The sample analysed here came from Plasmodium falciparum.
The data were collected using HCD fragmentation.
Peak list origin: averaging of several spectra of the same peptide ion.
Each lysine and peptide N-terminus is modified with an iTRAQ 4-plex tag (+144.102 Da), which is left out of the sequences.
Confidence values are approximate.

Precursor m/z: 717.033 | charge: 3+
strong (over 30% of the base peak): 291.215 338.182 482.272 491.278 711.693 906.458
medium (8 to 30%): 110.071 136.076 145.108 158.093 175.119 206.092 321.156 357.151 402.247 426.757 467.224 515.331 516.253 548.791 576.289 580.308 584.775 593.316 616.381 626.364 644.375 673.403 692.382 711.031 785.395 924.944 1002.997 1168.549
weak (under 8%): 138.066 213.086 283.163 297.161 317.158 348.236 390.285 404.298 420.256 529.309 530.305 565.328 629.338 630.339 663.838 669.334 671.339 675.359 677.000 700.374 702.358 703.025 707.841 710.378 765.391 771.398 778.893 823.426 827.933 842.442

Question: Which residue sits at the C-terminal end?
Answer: Arginine, i.e. R.

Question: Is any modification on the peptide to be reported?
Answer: No.

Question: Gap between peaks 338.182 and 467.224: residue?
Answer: The spacing comes out at 129.042. That corresponds to glutamate (E), residue mass 129.043.

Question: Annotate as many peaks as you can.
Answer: {"175.119": "y1", "338.182": "y2", "467.224": "y3", "580.308": "y4", "426.757": "y5^2+", "491.278": "y6^2+", "548.791": "y7^2+", "663.838": "y9^2+", "778.893": "y11^2+", "924.944": "y13^2+", "593.316": "b3", "297.161": "b3^2+", "692.382": "b4", "823.426": "b5", "1168.549": "b8", "584.775": "b8^2+", "785.395": "b10^2+", "906.458": "b12^2+", "158.093": "y1-NH3", "321.156": "y2-NH3", "482.272": "y6-H2O^2+", "576.289": "b3-NH3", "675.359": "b4-NH3", "565.328": "a3", "711.031": "precursor-H2O^3+", "402.247": "int(EK)", "515.331": "int(EKI)", "644.375": "int(EKIE)", "136.076": "imm Y", "145.108": "whole tag"}

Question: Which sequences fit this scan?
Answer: RYEVMTEDEKIEYR (0.99)

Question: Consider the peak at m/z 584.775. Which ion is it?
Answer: The signal at m/z 584.775 corresponds to b8^2+, namely the first 8 residues (RYEVMTED), charge 2+.

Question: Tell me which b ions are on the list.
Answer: b3, b4, b5, b8, b10 and b12.